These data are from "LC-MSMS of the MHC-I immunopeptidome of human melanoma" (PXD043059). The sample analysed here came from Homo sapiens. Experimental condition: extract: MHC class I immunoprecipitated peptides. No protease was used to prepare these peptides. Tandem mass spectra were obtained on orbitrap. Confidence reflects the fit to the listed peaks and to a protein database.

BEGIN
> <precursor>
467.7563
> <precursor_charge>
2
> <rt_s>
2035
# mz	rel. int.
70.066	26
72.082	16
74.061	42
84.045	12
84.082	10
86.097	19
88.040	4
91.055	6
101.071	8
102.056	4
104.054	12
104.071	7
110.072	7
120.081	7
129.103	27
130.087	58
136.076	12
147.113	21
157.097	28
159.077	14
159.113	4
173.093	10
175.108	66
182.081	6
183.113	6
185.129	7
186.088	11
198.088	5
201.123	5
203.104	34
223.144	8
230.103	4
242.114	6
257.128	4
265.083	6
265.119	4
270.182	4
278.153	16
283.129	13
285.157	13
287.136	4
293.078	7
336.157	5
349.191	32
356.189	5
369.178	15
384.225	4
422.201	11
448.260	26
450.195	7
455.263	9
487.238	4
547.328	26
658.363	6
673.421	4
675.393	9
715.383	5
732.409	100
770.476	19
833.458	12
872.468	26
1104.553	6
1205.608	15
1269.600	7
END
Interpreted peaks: 72.082 -> V immonium; 74.061 -> a(1); 84.045 -> Q-NH3 immonium; 84.082 -> K-NH3 immonium; 101.071 -> Q immonium; 104.054 -> M immonium; 129.103 -> y(1)-H2O; 130.087 -> y(1)-NH3; 147.113 -> y(1); 159.077 -> internal TG; 175.108 -> a(2); 186.088 -> internal GQ; 203.104 -> b(2); 242.114 -> b(3)-H2O; 270.182 -> internal VVA; 278.153 -> y(2); 285.157 -> internal GQV; 287.136 -> internal TGQ; 349.191 -> y(3); 384.225 -> internal GQVV; 448.260 -> y(4); 547.328 -> y(5); 658.363 -> y(6)-NH3; 675.393 -> y(6); 715.383 -> y(7)-NH3; 732.409 -> y(7); 833.458 -> y(8)
Best candidate: TTGQVVAMK 99%
Modified residues: none
Precursor mass error: +2.9 ppm
Backbone bonds with an ion: 8 of 8
Order not shown by the fragments: none